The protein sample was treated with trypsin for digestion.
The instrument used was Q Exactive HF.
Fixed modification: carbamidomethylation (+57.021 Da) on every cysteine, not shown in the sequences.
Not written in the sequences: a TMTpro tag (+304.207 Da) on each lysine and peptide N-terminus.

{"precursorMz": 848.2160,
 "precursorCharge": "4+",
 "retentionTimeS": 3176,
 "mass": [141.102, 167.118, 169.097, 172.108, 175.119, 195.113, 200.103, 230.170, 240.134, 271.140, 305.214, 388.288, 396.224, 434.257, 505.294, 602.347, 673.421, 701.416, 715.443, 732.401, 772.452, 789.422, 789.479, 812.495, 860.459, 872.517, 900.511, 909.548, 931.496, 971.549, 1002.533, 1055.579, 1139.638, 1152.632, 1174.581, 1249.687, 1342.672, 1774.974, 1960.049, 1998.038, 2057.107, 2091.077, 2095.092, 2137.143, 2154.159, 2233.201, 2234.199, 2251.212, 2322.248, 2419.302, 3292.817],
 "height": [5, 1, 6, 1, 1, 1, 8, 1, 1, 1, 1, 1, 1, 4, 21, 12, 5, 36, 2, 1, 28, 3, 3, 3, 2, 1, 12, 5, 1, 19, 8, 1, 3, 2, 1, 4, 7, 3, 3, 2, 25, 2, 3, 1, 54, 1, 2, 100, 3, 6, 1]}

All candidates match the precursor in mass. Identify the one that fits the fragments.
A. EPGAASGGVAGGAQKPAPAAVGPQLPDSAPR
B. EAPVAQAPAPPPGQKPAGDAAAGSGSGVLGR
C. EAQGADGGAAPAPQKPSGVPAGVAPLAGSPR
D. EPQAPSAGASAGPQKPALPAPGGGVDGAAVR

(B)

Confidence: secure
Fragment annotation:
175.12	y1 +R
732.40	y8
789.42	y9 +G
860.46	y10 +A
931.50	y11 +A
1002.53	y12 +A
1174.58	y14 +GD
1342.67	y16 +PA
1774.97	y17 +K
1960.05	y19 +GQ
2057.11	y20 +P
2154.16	y21 +P
2251.21	y22 +P
2322.25	y23 +A
2419.30	y24 +P
434.26	b1 +E
505.29	b2 +A
602.35	b3 +P
701.42	b4 +V
772.45	b5 +A
900.51	b6 +Q
971.55	b7 +A
1139.64	b9 +PA
2137.14	y21-NH3
2233.20	y22-H2O
2234.20	y22-NH3
1152.63	y23-H2O++
673.42	a4
872.52	a6
141.10	AP-CO internal
167.12	PP-CO internal
169.10	AP internal
172.11	AQ-CO internal
195.11	PP internal
200.10	AQ internal
240.13	APA internal
271.14	AQA internal
396.22	PVAQ internal
715.44	PGQK internal
812.50	PPGQK internal
909.55	PPPGQK internal
305.21	tag ion